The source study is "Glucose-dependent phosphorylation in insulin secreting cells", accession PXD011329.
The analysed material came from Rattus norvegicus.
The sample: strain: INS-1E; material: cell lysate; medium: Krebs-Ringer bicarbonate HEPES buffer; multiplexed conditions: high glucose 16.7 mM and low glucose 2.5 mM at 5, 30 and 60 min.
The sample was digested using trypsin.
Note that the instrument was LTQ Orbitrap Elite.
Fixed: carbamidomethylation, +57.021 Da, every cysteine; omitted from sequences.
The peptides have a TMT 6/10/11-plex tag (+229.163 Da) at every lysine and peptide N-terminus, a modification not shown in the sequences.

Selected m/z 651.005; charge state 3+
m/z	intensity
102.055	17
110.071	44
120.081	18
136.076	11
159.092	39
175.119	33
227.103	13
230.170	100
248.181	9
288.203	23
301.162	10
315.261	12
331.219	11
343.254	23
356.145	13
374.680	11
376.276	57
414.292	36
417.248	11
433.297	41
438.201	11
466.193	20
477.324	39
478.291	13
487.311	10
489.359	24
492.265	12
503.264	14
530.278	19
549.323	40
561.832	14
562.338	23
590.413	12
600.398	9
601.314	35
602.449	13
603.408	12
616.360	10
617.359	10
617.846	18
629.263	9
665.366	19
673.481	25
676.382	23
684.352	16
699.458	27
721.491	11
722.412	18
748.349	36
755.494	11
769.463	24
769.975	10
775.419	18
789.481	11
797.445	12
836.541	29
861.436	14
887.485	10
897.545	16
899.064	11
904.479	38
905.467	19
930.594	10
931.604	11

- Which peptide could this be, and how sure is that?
  DGQAM[Oxidation]LWDLNEGK
ID confidence: 99%
Runners-up: n/a

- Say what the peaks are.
  102.055 (immonium E), 159.092 (immonium W), 230.170 (whole tag), 376.276 (y1), 433.297 (y2), 530.278 (b3), 562.338 (y3), 601.314 (b4), 676.382 (y4), 684.352 (b5-CH4SO), 748.349 (b5), 861.436 (b6)

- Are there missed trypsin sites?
  The peptide contains none.